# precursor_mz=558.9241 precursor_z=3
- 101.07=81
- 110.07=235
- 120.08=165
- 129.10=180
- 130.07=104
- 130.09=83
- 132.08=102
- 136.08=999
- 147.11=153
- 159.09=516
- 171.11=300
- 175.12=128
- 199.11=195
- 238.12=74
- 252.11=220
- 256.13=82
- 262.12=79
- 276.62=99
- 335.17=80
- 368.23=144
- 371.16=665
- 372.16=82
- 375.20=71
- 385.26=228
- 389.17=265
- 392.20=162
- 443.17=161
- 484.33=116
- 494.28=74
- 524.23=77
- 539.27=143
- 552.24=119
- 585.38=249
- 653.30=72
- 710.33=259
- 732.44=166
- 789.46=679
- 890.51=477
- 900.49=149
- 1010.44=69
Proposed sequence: HNHYLGGWGNFGGMK
Conf.: firm, 99%
Modifications: none
Share of listed intensity explained: 59%
Cleavages seen: 9 of 14
From protein: Cytochrome b-c1 complex subunit 8 (qcr8, P48503)
Neutral mass: 1673.750 Da
Order not shown by the fragments: H1-N2, L5-W8, G13-M14
Peak identities: y1 at 147.11, y3 at 335.17, y4 at 392.20, y5 at 539.27, y6 at 653.30, y7 at 710.33, b2 at 252.11, b3 at 389.17, b4 at 552.24, b4²⁺ at 276.62, y1-H2O at 129.10, y1-NH3 at 130.09, b3-H2O at 371.16, a4 at 524.23, int(LG) at 171.11, int(NF) at 262.12, imm. H at 110.07, imm. F at 120.08, imm. Y at 136.08, imm. W at 159.09

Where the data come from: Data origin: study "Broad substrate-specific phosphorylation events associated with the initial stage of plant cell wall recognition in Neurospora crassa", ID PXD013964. Sample from Neurospora crassa. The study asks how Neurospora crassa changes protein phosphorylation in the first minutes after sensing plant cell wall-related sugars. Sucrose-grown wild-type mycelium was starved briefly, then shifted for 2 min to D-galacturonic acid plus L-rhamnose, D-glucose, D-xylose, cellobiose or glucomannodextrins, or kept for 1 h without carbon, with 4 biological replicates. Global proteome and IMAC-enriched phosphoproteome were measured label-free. Experimental condition: strain: FGSC 2489; genotype: wild type; medium: Vogel's salts, pre-grown on 2% sucrose; treatment: D-galacturonic acid + L-rhamnose; dose: 1 mM each; time: 2 minute. The peptides come from proteins digested with trypsin. Acquisition was done on Q Exactive.